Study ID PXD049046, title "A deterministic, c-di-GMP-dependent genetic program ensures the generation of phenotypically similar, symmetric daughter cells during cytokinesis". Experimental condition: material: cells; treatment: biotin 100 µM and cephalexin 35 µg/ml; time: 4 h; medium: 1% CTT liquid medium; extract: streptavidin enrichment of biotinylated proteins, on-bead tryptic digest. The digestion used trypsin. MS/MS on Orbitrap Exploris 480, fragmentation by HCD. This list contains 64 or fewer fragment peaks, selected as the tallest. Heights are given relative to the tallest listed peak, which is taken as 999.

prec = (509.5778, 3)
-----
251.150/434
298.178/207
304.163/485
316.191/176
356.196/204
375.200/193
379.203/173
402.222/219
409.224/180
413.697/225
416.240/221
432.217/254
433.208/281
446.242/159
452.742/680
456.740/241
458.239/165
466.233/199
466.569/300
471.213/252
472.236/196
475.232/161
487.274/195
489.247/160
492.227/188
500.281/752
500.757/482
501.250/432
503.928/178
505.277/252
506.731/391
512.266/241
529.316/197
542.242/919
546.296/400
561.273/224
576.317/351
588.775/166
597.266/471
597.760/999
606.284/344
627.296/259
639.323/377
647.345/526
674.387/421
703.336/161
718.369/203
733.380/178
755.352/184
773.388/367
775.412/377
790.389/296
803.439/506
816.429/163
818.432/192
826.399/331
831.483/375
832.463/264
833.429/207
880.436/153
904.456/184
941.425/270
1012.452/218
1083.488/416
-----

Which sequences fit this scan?
- TTIQAADAQDHAER (prob. 0.99)

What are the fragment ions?
y11-NH3^2	597.760
y10^2	542.242
y2	304.163
y11-H2O^2	597.266
y10	1083.488
y9^2	506.731
y11^2	606.284
y7	826.399
y8	941.425
y5	627.296
y8^2	471.213
y4	512.266
y7^2	413.697
y9	1012.452
b3-H2O	298.178
y3	375.200
y6	755.352
b3	316.191
Apparently also in the isolation window: LTEKIEER, 2+, precursor 509.28. Ions: y3 433.208, y4 546.296, y5 674.387, y6 803.439